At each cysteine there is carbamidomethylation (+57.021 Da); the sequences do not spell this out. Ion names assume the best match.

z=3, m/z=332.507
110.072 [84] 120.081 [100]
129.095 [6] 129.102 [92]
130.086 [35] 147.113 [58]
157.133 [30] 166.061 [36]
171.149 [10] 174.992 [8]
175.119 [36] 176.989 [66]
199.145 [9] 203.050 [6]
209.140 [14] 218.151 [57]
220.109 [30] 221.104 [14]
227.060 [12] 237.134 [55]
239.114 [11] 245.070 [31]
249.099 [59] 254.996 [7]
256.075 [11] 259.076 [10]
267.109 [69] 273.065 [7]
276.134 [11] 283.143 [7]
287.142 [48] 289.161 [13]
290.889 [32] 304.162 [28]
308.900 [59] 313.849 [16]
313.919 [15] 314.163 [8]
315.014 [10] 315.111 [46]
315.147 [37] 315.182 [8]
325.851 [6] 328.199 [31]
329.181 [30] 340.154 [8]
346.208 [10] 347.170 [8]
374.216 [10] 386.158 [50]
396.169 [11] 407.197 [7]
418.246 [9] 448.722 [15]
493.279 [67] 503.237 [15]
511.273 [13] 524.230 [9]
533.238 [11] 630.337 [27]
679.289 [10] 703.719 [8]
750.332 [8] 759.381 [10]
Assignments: y1 +K 147.11, y2 +A 218.15, y3 +Q 346.21, y4 +F 493.28, y5 +H 630.34, y6 +E 759.38, y7 2+ +H 448.72, b2 +VH 237.13, b4 +EH 503.24, y1-H2O 129.10, y1-NH3 130.09, y3-H2O 328.20, y3-NH3 329.18, a2 209.14, int(FQA) 347.17, imm H 110.07, imm F 120.08
Possible sequences:
1. VHEHFQAK | 99%
Mods: none
Formula: C45H66N14O12
Species: Homo sapiens
Measured neutral mass: 994.499 Da
Stretches of unproven order: none

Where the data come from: Source species: Homo sapiens. Fragmentation: HCD.